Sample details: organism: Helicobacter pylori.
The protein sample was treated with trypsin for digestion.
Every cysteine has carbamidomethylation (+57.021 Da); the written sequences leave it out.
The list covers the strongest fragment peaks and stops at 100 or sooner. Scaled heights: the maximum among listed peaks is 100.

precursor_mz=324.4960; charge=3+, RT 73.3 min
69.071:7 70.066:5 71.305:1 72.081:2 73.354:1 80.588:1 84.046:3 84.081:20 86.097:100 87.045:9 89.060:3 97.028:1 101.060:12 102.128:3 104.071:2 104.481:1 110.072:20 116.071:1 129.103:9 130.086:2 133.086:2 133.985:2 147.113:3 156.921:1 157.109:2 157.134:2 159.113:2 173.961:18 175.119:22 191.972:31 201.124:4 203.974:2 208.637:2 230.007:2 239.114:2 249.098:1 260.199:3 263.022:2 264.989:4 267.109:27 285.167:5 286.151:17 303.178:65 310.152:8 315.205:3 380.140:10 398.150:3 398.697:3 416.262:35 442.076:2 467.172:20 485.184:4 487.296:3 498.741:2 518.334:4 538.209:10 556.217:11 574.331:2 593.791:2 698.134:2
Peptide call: HEMSAIQR, probability 99%
Chemical formula: C39H66N14O13S
Calculated monoisotopic mass: 970.4654 Da
Explained intensity: 67%
Backbone bonds with an ion: 6 of 7
Source protein: Thioredoxin reductase (trxB, A0AAE7P8S8)
Neutral mass: 970.466 Da
Stretches of unproven order: H1-E2
Peak identities: E-H2O immonium = 84.046; L/I immonium = 86.097; H immonium = 110.072; y1-H2O = 157.109; y1 = 175.119; y3^2 = 208.637; a2 = 239.114; b2-H2O = 249.098; b2 = 267.109; y2-H2O = 285.167; y2-NH3 = 286.151; y2 = 303.178; b3-H2O = 380.140; b3 = 398.150; y3 = 416.262; b4-H2O = 467.172; b4 = 485.184; y4 = 487.296; b5-H2O = 538.209; b5 = 556.217; y5 = 574.331